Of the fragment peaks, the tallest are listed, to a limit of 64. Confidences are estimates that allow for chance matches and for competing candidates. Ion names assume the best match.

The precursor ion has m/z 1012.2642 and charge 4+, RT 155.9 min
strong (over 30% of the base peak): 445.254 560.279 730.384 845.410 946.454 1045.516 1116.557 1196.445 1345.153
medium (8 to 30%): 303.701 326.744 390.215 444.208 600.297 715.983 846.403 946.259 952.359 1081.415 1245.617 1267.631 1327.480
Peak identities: 445.254 = y4 | 560.279 = y5 | 730.384 = y7 | 845.410 = y8 | 946.454 = y9 | 1045.516 = y10 | 1116.557 = y11 | 1245.617 = y12 | 444.208 = b5 | 1267.631 = b35+++
First choice: GSVEAIFNAVDKFFNQTVKLDSYNIEAVTDGIDAQAR [0.90]
Elemental formula: C179H277N47O60; Calculated monoisotopic mass: 4045.0069 Da; Precursor mass error: +5.1 ppm; Bond coverage: 10 of 36; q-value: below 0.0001; Protein: 2-isopropylmalate synthase (leuA, A0AAX1K392); Position in protein: 426-462; Stretches of unproven order: G1-A5, I6-I25, G31-I32, A34-Q35, A36-R37

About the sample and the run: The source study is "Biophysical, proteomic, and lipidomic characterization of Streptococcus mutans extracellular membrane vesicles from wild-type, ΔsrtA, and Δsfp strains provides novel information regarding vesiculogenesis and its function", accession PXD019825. Sample origin: Streptococcus mutans serotype C. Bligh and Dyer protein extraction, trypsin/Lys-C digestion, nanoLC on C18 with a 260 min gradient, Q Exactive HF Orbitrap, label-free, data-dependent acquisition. The digest was prepared with trypsin. Note that the instrument was Q Exactive HF.